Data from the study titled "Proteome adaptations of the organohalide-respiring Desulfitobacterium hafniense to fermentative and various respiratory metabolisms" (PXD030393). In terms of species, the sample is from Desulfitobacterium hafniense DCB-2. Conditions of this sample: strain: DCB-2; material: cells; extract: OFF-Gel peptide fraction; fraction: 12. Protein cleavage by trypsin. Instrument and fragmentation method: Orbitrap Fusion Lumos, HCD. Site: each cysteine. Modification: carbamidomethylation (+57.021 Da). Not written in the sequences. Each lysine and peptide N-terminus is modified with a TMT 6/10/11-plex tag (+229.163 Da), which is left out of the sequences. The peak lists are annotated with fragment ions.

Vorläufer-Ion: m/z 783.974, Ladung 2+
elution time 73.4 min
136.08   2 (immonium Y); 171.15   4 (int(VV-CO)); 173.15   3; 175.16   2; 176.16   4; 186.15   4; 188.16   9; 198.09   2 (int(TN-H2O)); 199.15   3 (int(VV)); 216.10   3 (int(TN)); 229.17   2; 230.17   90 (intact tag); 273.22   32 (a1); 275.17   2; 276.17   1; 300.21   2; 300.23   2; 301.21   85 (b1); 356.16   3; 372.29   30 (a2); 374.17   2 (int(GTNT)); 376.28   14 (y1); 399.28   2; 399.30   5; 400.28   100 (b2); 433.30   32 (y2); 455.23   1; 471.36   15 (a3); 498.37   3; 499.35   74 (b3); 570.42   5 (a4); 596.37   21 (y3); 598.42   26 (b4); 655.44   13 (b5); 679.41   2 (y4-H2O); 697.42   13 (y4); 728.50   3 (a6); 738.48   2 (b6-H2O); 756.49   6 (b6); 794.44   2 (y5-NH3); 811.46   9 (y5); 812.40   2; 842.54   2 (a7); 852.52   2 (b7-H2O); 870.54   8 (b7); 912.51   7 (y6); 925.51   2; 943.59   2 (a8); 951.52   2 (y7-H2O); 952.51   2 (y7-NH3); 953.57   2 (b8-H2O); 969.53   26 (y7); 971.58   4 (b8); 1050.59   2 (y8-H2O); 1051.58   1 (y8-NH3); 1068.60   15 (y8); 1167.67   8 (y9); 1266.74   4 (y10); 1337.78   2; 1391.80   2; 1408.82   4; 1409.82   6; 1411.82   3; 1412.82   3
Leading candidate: AVVVGTNTYGK
Assignment confidence: secure, 99%
Competing matches: -
PTMs: only the fixed ones
Monoisotopic mass: 1565.9183 Da
Share of listed intensity explained: 91%
Precursor neutral mass: 1565.933 Da